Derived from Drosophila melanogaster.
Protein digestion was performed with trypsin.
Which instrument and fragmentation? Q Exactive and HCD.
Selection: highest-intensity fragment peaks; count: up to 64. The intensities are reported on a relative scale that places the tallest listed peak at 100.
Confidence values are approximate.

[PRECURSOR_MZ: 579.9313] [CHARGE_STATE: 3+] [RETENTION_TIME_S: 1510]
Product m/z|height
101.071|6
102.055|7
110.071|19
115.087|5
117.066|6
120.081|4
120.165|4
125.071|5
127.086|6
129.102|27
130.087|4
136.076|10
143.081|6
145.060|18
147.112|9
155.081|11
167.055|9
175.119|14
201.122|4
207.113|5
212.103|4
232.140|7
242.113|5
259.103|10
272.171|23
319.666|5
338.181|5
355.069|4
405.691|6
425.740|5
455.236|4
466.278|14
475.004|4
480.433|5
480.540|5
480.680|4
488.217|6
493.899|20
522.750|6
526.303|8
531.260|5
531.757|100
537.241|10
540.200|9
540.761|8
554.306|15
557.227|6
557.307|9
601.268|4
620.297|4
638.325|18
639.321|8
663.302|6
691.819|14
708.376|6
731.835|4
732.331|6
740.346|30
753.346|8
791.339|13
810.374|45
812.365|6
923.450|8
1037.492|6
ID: SGNPGSSNNLGDGDKYR
Chance of being right: 0.99
Next best: none in contention
Modifications: none
Intensity explained: 39%
Bonds covered: 12 of 16
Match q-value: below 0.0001
Protein's organism: Drosophila melanogaster
Residues the ladder does not order: S1-G2, S6-N8, G13-D14
Peak annotations: a2 117.066; imm. Y 136.076; b2 145.060; y1 175.119; PGS internal 242.113; b3 259.103; y5++ 319.666; y2 338.181; y7++ 405.691; y3 466.278; y14+++ 493.899; PGSSNN internal 557.227; y5 638.325; y12++ 663.302; y13++ 691.819; y14-NH3++ 731.835; y14-NH3++ isotope 732.331; y14++ 740.346; y6 753.346; y7 810.374; y8 923.450; y9 1037.492